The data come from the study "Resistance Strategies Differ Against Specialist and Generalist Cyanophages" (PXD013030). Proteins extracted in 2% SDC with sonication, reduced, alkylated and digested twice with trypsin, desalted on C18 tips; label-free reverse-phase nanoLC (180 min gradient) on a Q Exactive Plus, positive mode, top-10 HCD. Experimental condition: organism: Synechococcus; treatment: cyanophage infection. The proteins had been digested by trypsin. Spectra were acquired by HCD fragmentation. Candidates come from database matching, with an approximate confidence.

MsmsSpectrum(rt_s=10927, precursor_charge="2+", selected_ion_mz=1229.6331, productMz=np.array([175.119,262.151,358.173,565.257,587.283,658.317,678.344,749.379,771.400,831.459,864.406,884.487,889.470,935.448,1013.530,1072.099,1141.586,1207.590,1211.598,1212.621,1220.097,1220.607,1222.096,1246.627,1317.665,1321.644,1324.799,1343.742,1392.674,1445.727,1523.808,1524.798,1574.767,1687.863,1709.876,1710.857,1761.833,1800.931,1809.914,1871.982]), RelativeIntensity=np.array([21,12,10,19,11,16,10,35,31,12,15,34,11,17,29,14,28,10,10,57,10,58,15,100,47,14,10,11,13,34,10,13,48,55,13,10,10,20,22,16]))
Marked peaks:
ion	m/z
y1	175.119
y2	262.151
b3	358.173
y5	565.257
b5	587.283
b6	658.317
y6	678.344
y7	749.379
b7	771.400
y8	864.406
b8	884.487
y9	935.448
b9	1013.530
b10	1141.586
b11	1212.621
y12	1246.627
y13	1317.665
y14	1445.727
b14	1523.808
y15	1574.767
y16	1687.863
b16	1709.876
y17	1800.931
y18	1871.982
Candidate: NKDTQALLEQAPTLADALSSESR
P(correct): 99%
Mods: none
Elemental formula: C102H172N30O40
Monoisotopic mass: 2457.2347 Da
Intensity explained: 74%
Cleavages seen: 15 of 22
Measured neutral mass: 2457.252 Da